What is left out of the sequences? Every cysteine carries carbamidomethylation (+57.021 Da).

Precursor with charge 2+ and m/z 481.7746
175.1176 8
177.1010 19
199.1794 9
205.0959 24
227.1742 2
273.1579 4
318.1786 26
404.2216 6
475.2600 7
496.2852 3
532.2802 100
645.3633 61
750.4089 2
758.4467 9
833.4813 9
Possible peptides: {"GFILGATAGR": "50%", "GFIIGATAGR": "50%"}
Leucine and isoleucine cannot be told apart here.
Measured neutral mass: 961.535 Da
Peaks accounted for, assuming the first: 175.1176 [y1] | 177.1010 [a2] | 199.1794 [int. IL-CO] | 205.0959 [b2] | 227.1742 [int. IL] | 318.1786 [b3] | 404.2216 [y4] | 475.2600 [y5] | 532.2802 [y6] | 645.3633 [y7] | 758.4467 [y8]

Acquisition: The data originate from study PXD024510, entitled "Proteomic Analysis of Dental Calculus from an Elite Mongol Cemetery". Experimental condition: organism: Homo sapiens; material: dental calculus (archaeological); extract: SP3 protein extraction, trypsin digest. Proteins were cut into peptides with trypsin. The mass spectrometer used for acquisition was Q Exactive.